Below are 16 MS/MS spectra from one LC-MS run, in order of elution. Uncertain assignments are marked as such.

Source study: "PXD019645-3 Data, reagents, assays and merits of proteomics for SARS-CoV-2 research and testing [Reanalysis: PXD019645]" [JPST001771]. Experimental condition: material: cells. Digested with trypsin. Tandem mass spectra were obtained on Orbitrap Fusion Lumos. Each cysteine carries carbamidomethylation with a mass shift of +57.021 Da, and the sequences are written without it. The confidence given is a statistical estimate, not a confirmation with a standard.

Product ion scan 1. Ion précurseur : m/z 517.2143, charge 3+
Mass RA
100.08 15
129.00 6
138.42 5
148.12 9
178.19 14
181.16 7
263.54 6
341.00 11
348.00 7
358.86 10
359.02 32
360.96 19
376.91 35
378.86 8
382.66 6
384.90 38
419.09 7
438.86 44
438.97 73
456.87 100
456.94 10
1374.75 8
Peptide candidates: not identified

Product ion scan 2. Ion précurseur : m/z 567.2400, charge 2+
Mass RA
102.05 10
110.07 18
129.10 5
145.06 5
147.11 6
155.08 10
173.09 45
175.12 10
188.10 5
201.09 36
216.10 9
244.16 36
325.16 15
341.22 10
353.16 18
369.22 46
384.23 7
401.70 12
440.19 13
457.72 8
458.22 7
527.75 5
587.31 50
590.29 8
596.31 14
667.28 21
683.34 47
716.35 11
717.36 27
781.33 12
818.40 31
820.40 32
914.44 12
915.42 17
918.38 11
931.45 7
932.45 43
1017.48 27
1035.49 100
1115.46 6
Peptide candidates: unknown

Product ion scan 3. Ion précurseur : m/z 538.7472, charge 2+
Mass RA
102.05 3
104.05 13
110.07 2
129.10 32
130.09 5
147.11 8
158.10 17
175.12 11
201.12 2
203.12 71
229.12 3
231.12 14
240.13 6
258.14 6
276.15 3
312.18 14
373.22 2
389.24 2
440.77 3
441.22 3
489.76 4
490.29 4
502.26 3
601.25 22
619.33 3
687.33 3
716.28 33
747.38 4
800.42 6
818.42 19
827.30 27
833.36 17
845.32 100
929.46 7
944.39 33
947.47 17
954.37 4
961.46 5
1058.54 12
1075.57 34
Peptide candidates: none found
A peptide near this m/z would explain some peaks: MVEDCEHR/2 at m/z 538.22, with y1 175.12, b2 231.12, y2 312.18, y3 441.22, y4 601.25, y5 716.28, y6 845.32, y7 944.39

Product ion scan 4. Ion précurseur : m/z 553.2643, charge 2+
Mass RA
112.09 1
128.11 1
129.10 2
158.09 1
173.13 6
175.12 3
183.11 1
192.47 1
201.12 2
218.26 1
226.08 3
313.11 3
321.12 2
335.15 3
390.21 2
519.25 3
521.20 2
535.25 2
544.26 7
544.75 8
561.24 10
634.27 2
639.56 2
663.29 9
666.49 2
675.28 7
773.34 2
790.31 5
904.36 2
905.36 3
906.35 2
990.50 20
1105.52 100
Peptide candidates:
  DSLRDESQR - 0.90
Monoisotopic mass: 1104.5160 Da
Error: -1.7 ppm
Bond coverage: 5 of 8
Order taken from the database: S2-R4, S7-Q8
What each peak is:
mz,ion
112.09,imm(R-NH3)
158.09,y1-NH3
175.12,y1
390.21,y3
519.25,y4
544.26,precursor-H2O^2
544.75,precursor-NH3^2
634.27,y5
773.34,y6-NH3
990.50,y8
1105.52,precursor

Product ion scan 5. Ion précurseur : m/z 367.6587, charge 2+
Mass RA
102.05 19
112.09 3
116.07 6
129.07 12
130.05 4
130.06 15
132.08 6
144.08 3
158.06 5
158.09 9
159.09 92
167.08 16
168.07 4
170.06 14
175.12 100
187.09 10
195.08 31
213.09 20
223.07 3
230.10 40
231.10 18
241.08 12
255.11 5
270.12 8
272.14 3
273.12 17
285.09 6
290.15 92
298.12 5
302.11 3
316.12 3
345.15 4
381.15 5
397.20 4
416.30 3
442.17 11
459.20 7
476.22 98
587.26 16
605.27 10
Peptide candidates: no peptide assigned

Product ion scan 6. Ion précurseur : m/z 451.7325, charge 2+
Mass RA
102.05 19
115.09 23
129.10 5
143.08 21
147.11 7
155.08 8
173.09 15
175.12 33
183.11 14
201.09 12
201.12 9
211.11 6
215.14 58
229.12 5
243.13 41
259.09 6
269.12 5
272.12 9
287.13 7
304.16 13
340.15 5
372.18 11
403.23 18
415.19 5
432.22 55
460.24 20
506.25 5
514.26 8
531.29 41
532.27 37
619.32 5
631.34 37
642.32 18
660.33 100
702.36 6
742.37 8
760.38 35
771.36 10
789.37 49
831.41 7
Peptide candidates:
  LEEVGAER - 0.90
Monoisotopic mass: 901.4505 Da
Error: -0.1 ppm
Bond coverage: 6 of 7
Order taken from the database: G5-A6
What each peak is:
mz,ion
102.05,imm(E)
173.09,internal AE-CO
175.12,y1
201.09,internal AE
201.12,internal EV-CO
211.11,internal EV-H2O
215.14,a2
229.12,internal EV
243.13,b2
259.09,internal EE
287.13,y2-NH3
304.16,y2
372.18,b3
415.19,y4-NH3
432.22,y4
514.26,y5-NH3
531.29,y5
642.32,y6-H2O
660.33,y6
771.36,y7-H2O
789.37,y7

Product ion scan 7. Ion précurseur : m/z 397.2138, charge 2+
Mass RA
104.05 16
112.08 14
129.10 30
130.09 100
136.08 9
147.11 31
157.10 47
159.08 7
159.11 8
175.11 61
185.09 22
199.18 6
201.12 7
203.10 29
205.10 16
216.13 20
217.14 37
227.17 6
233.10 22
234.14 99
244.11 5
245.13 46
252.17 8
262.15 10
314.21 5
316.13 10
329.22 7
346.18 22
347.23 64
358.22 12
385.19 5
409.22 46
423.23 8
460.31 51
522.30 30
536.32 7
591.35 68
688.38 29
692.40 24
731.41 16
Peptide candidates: none found

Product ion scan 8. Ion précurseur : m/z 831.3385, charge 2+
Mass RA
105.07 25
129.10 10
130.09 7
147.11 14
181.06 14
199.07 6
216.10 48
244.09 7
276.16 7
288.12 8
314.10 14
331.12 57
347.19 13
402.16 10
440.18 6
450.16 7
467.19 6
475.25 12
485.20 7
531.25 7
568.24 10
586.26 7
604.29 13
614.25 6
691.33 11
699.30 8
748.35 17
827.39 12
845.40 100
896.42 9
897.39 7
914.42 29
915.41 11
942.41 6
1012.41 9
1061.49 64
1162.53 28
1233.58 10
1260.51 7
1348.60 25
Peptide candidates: unassigned

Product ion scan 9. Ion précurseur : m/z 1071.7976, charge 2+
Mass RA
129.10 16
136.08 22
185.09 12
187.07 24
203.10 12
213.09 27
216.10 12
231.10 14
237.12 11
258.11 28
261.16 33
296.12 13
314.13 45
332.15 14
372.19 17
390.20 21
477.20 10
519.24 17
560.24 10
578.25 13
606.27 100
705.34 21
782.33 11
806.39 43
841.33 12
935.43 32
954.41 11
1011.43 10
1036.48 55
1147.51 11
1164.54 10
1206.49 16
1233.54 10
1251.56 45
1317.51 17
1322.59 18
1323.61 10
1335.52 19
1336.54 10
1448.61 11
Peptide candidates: unassigned

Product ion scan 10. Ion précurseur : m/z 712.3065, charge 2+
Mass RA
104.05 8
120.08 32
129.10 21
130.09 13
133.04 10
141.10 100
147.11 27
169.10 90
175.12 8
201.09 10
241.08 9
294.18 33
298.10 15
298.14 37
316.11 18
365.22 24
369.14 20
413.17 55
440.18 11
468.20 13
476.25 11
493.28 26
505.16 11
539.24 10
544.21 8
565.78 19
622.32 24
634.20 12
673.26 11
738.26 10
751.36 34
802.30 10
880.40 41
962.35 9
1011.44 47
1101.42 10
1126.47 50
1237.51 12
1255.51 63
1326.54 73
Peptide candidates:
  PAEDMEEEQAFK - 0.90
Monoisotopic mass: 1422.5973 Da
Error: +0.8 ppm
Bond coverage: 11 of 11
Order taken from the database: none
What each peak is:
mz,ion
104.05,imm(M)
120.08,imm(F)
129.10,y1-H2O
130.09,y1-NH3
141.10,a2
147.11,y1
169.10,b2
201.09,internal AE
294.18,y2
298.14,b3
316.11,internal AED
365.22,y3
413.17,b4
476.25,y4-NH3
493.28,y4
544.21,b5
622.32,y5
673.26,b6
751.36,y6
802.30,b7
880.40,y7
1011.44,y8
1126.47,y9
1237.51,y10-H2O
1255.51,y10
1326.54,y11

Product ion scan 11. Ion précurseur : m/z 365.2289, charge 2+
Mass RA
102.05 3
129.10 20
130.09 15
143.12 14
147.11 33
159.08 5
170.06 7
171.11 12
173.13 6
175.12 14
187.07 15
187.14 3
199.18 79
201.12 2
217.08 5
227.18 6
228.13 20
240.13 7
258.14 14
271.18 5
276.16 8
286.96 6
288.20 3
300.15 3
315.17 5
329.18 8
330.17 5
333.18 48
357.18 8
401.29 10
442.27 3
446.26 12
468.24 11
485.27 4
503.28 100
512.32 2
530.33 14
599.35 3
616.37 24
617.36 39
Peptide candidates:
  LIGLGEK - 0.98
Monoisotopic mass: 728.4432 Da
Error: +0.0 ppm
Bond coverage: 6 of 6
Order taken from the database: none
What each peak is:
mz,ion
102.05,imm(E)
129.10,y1-H2O
130.09,y1-NH3
143.12,internal IG-CO
147.11,y1
159.08,internal GE-CO
171.11,internal IG
187.07,internal GE
199.18,a2
227.18,b2
228.13,internal GLG
258.14,y2-H2O
276.16,y2
300.15,internal LGE
315.17,y3-H2O
333.18,y3
357.18,internal GLGE
446.26,y4
485.27,y5-H2O
503.28,y5
616.37,y6

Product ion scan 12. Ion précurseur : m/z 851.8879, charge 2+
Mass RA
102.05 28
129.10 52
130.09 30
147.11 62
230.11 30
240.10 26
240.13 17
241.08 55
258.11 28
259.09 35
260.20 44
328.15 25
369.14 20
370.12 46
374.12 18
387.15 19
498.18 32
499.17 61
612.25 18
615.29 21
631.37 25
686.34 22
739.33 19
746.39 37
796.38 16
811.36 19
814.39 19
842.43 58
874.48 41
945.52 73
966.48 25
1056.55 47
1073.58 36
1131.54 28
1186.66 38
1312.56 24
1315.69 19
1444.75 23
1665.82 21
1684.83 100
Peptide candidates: no reliable match

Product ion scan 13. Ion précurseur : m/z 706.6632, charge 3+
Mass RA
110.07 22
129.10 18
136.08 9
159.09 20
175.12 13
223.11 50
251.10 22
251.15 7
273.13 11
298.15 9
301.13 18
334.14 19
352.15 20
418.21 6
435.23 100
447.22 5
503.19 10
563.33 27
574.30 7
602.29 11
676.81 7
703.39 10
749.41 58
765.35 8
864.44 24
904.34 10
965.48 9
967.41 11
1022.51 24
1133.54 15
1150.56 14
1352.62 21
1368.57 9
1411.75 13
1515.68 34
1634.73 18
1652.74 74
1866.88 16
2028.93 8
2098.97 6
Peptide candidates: none found

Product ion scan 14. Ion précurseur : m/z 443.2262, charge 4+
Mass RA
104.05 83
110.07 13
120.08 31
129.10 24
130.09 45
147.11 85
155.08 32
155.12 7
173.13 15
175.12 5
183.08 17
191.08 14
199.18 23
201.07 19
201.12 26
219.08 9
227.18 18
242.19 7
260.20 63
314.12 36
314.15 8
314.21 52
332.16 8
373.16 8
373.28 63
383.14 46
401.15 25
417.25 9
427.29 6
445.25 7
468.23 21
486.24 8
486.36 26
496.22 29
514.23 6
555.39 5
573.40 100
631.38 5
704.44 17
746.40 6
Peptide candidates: no reliable match

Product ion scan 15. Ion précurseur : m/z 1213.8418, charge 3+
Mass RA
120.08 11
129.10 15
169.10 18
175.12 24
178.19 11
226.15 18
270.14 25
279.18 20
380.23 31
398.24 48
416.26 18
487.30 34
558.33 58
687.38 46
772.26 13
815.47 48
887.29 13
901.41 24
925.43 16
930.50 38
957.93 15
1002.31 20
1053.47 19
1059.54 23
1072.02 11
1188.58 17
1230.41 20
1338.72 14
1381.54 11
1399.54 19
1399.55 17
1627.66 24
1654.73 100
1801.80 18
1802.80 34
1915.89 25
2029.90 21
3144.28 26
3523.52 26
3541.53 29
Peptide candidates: unassigned

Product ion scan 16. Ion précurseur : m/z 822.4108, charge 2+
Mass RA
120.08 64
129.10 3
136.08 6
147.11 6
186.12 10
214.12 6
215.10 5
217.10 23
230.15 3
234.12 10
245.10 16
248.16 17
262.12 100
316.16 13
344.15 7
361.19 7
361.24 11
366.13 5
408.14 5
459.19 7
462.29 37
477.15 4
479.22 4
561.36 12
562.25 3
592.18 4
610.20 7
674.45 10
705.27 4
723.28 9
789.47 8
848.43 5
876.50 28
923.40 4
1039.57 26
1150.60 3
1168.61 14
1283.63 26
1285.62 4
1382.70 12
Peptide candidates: unidentified